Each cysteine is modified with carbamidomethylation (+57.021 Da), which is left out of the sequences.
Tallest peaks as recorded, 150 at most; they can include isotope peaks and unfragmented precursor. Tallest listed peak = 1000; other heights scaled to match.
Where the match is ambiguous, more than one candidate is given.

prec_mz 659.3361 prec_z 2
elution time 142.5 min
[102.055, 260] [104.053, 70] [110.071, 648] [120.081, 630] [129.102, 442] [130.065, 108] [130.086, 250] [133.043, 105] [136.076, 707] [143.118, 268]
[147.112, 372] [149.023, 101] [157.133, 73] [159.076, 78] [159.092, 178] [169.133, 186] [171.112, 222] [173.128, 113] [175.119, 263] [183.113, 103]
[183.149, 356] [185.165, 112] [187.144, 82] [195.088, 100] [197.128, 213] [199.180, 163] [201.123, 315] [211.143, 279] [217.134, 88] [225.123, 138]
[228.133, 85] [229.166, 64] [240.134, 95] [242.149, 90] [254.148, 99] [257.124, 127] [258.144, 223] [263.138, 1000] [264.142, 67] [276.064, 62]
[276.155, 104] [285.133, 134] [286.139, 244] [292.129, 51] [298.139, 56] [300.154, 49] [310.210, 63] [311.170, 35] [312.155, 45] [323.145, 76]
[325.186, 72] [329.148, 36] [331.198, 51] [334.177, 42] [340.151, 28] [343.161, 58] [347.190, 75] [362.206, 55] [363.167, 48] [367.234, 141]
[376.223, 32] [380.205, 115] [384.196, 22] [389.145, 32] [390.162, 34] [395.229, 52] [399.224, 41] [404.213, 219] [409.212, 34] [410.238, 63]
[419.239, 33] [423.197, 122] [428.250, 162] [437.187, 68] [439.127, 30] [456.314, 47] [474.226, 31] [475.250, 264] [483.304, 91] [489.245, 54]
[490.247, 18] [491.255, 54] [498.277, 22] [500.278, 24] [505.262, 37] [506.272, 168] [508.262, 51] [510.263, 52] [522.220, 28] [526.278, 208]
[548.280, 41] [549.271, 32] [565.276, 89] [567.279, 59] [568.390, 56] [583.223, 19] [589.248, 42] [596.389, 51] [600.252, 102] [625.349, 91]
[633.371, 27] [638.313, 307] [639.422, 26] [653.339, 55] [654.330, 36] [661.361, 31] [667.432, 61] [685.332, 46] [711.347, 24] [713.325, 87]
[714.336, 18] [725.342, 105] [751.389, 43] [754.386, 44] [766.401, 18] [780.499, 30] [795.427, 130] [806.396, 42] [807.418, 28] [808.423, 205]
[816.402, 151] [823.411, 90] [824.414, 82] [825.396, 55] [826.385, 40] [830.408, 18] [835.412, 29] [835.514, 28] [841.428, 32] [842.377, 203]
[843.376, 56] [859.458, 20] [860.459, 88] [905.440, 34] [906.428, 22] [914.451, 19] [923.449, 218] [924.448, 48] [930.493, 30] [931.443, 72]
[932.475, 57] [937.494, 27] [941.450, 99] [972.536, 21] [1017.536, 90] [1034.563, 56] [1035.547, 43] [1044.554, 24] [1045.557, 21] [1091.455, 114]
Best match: (-17.03)-QLGLDGLYAGAEK (firm)
Modified residues: cyclisation to pyroglutamate on the N-terminus
Molecular formula: C59H92N14O20
Theoretical neutral mass: 1316.6612 Da
Mass error: -2.7 ppm
Matched intensity: 31%
Bond coverage: 10 of 12
Protein's organism: Schistosoma mansoni
Precursor neutral mass: 1316.658 Da
Order not shown by the fragments: Q1-L2, G3-L4
Explained peaks: 147.112 y_1+, 276.155 y_2+, 347.190 y_3+, 404.213 y_4+, 475.250 y_5+, 638.313 y_6+, 751.389 y_7+, 808.423 y_8+, 923.449 y_9+, 225.123 b_2+, 395.229 b_4+, 567.279 b_6+, 914.451 b_9+, 129.102 y_1-H2O+, 130.086 y_1-NH3+, 258.144 y_2-H2O+, 905.440 y_9-H2O+, 906.428 y_9-NH3+, 549.271 b_6-H2O+, 197.128 a_2+, 254.148 a_3+, 367.234 a_4+, 286.139 int GLD, 292.129 int YAG, 329.148 int AGAE, 334.177 int GLY, 343.161 int GLDG, 363.167 int YAGA, 399.224 int LGLD, 102.055 immonium E, 136.076 immonium Y, 924.448 y_9+ M+1
Likely also present: HFIQVESVPLVSEFSQK (3+), giving 285.133 b_2+, 362.206 y_3+, 526.278 b_4+, 625.349 b_5+, 725.342 y_6+, 754.386 b_6+, 824.414 y_7+, 937.494 y_8+

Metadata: Sample: Schistosoma mansoni. The sample: material: male head; time: adult, 45 days after mouse infection; sex: male. Digestion: trypsin.